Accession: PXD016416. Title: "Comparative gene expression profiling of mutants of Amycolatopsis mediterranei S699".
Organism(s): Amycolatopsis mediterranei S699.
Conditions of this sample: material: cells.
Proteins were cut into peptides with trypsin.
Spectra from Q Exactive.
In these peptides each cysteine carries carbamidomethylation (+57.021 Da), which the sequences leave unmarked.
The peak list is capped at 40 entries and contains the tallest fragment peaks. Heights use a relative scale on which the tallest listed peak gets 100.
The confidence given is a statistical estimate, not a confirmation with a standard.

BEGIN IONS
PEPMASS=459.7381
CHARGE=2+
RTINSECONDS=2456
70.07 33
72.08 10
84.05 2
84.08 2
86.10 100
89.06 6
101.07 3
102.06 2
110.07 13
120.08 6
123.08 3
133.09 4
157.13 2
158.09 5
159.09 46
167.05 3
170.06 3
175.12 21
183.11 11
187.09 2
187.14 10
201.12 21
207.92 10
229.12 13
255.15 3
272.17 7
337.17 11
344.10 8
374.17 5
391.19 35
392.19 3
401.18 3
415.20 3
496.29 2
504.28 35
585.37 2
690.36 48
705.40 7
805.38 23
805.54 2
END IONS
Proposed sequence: LDWLSER - confident
Mods: none | Precursor error: +1.1 ppm | Backbone bonds with an ion: 5 of 6 | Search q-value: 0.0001 | Protein match: Glutathione S-transferase (RAM_22090, A0A9R0U9Q5) | Organism: Amycolatopsis mediterranei | Order not fixed by the main ion series: S5-E6
Fragment assignments: 84.05 E-H2O immonium | 86.10 L/I immonium | 102.06 E immonium | 158.09 y1-NH3 | 159.09 W immonium | 175.12 y1 | 201.12 a2 | 229.12 b2 | 337.17 y5-NH3^2+ | 374.17 y3-NH3 | 391.19 y3 | 415.20 b3 | 504.28 y4 | 690.36 y5 | 805.38 y6